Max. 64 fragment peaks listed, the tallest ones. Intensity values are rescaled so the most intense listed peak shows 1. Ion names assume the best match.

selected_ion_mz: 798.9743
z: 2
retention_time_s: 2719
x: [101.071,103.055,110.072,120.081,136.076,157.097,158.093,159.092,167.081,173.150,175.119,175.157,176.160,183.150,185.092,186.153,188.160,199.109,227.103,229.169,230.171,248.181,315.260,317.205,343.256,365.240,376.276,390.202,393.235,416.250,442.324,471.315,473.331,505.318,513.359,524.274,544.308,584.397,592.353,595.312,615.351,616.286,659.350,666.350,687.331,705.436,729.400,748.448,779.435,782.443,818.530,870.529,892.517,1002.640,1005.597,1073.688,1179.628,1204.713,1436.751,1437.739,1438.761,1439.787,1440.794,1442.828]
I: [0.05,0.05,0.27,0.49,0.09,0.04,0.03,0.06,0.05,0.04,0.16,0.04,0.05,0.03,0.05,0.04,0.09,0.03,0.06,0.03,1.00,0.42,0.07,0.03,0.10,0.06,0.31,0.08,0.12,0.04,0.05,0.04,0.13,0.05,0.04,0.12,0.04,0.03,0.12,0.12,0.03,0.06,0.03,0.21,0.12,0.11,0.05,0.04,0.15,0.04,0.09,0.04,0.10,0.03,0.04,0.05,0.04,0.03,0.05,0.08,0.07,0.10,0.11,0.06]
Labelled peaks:
ion	m/z
y1 +K(+229.16)	376.276
y2 +E	505.318
y3 +S	592.353
y4 +L	705.436
y7 +AII	1002.640
y8 +A	1073.688
y9 +M	1204.713
b1 +(+229.16)-Y	393.235
b2 +M	524.274
b3 +A	595.312
b4 +A	666.350
b5 +I	779.435
b6 +I	892.517
b7 +L	1005.597
a1	365.240
imm. Y	136.076
cleaved tag	230.171
Top candidate: (+229.16)-YMAAIILSEK(+229.16)
Assignment confidence: 99%
Could also be: none in contention
Chemical formula: C68[13C]8H127N13[15N]2O19S
Calculated monoisotopic mass: 1595.9362 Da
Mass error: -1.4 ppm
Matched intensity: 42%
Backbone bonds with an ion: 9 of 9
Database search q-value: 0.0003
Source protein: Plasmalemma vesicle-associated protein (PLVAP, Q9BX97)
Taxon: Homo sapiens
Measured neutral mass: 1595.934 Da
Residues the ladder does not order: none

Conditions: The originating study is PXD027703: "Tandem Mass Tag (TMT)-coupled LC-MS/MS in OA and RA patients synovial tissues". The sample material stems from Homo sapiens. Sample conditions: run type: fraction series; material: synovial tissue; mixed groups: rheumatoid arthritis pools and osteoarthritis pools; extract: high pH reversed-phase peptide fraction. Protein cleavage by trypsin. The mass spectrometer used was Q Exactive, with HCD as the fragmentation method.